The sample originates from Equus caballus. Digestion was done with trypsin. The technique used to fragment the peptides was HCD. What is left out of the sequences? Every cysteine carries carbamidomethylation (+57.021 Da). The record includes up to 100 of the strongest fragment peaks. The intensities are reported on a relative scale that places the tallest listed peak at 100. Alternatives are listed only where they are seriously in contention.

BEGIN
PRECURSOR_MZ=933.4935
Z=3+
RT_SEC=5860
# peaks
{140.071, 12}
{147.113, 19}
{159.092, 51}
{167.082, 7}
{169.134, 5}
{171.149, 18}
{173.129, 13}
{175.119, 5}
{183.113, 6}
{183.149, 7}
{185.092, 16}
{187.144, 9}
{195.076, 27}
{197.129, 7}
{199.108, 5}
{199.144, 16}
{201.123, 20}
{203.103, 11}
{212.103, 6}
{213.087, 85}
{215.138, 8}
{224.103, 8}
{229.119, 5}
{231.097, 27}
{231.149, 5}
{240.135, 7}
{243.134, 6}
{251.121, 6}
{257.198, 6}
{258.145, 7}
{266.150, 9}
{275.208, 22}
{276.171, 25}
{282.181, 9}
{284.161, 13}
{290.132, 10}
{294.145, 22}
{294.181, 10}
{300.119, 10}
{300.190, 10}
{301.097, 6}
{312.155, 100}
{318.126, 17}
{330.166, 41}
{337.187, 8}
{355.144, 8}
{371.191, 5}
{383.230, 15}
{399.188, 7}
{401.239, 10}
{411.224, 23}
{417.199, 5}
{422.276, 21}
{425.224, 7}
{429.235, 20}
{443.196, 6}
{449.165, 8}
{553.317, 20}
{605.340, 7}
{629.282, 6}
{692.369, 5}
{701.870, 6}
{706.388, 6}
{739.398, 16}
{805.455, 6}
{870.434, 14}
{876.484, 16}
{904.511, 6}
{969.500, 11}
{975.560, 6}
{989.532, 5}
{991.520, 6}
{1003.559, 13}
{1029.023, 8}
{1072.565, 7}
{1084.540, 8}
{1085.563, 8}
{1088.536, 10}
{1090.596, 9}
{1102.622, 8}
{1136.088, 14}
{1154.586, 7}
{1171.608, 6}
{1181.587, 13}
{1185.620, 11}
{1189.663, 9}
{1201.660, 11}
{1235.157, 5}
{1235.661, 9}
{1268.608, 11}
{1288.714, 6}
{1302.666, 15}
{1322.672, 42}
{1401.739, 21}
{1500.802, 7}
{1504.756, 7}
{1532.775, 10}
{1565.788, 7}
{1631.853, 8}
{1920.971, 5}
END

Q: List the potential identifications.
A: ETVVVTLFSRTPTVSPDVMWMFKK
How sure: high

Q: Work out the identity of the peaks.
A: y1 at 147.113 | immonium W at 159.092 | SP-18 internal at 167.082 | VV-28 internal at 171.149 | TV-28 internal at 173.129 | TV-18 internal at 183.113 | SP internal at 185.092 | TL-28 internal at 187.144 | TL-18 internal at 197.129 | TP internal at 199.108 | VV internal at 199.144 | TV internal at 201.123 | a2 at 203.103 | b2-18 at 213.087 | TL internal at 215.138 | b2 at 231.097 | y2-18 at 257.198 | VSP-18 internal at 266.150 | y2 at 275.208 | FK internal at 276.171 | TVV-18 internal at 282.181 | VSP internal at 284.161 | MW-28 internal at 290.132 | SPD internal at 300.119 | TVV internal at 300.190 | b3-18 at 312.155 | MW internal at 318.126 | b3 at 330.166 | VSPD internal at 399.188 | a4 at 401.239 | b4-18 at 411.224 | VMW internal at 417.199 | y3 at 422.276 | b4 at 429.235 | PDVM internal at 443.196 | MWM internal at 449.165 | y4 at 553.317 | y5 at 739.398 | y6 at 870.434 | y7 at 969.500 | y17^2 at 1029.023 | y8 at 1084.540 | y18^2 at 1085.563 | y19^2 at 1136.088 | y9 at 1181.587 | y20^2 at 1185.620 | y21^2 at 1235.157 | y21^2+i at 1235.661 | y10 at 1268.608 | y13 at 1565.788

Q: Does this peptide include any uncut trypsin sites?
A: The sequence shows 2: after R10 and K23.

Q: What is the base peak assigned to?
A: m/z 312.155 is b3-18: the first 3 residues (ETV), charge 1+ after loss of water.